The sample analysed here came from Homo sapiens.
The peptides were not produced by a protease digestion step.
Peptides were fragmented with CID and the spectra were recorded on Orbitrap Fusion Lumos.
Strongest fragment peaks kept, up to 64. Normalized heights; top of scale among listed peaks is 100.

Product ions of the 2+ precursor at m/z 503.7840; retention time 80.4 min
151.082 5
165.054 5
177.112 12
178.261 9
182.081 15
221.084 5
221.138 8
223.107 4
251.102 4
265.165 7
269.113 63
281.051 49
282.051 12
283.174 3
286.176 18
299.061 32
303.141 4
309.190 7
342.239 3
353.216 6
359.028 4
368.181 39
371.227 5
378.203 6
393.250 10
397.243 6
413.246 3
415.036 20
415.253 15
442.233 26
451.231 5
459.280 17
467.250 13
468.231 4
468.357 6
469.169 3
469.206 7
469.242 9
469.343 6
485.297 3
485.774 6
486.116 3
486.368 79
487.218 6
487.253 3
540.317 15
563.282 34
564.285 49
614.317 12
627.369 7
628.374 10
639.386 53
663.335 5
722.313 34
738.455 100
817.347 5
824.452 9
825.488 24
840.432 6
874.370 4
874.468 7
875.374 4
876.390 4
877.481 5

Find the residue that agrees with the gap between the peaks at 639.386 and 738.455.
Measured gap 99.069 versus residue mass 99.068: a match to valine (V).

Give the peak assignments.
182.081 = y(1); 251.102 = y(2)-H2O; 269.113 = y(2); 286.176 = int(VVS); 368.181 = y(3); 393.250 = b(4); 467.250 = y(4); 540.317 = b(5); 614.317 = y(5); 639.386 = b(6); 738.455 = b(7); 825.488 = b(8)

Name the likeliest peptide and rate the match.
VPPVFVVSY
Estimated probability: 0.99
Also possible: nothing close
Apparently also in the isolation window: TYLPTSPLL/2 at m/z 502.79, with 342.239 = y(3); 378.203 = b(3); 627.369 = y(6); 663.335 = b(6)